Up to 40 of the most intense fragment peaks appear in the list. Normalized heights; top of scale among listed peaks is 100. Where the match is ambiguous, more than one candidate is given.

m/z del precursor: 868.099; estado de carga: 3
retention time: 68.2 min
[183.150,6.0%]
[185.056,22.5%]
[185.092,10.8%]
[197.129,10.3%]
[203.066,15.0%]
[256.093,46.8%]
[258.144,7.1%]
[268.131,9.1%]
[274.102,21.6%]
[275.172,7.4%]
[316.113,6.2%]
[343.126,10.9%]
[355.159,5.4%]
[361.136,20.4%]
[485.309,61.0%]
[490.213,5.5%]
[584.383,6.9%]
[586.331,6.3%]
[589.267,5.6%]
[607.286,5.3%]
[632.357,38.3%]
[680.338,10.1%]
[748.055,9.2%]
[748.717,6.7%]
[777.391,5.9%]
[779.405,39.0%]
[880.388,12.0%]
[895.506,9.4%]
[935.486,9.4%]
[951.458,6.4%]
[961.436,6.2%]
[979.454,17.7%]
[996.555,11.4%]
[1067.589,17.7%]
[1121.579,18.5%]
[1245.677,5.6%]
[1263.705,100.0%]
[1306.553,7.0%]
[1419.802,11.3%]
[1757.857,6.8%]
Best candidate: DSASPSTSSFCLGVPVATSSHVPIQK
Chance of being right: 90%
Chemical formula: C112H180N30O39S
Bond coverage: 12 of 25
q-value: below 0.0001
Interpreted peaks: b2-H2O+ = 185.056 | int SP = 185.092 | int VP = 197.129 | b2+ = 203.066 | b3-H2O+ = 256.093 | y2-NH3+ = 258.144 | b3+ = 274.102 | y2+ = 275.172 | b4-H2O+ = 343.126 | b4+ = 361.136 | y4+ = 485.309 | y5+ = 584.383 | y12++ = 632.357 | y8+ = 895.506 | y18++ = 935.486 | y9+ = 996.555 | y10+ = 1067.589 | y22++ = 1121.579 | y12-H2O+ = 1245.677 | y12+ = 1263.705 | y14+ = 1419.802

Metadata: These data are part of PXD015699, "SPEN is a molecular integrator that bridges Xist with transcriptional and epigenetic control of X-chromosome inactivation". Sample species: Mus musculus. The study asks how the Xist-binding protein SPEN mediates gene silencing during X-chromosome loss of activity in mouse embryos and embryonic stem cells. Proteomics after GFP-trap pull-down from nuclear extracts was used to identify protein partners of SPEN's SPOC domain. Recorded for this sample: material: nuclear extract; extract: GFP-trap immunoprecipitate. The protease used was trypsin. Data were collected with HCD fragmentation on Q Exactive HF-X.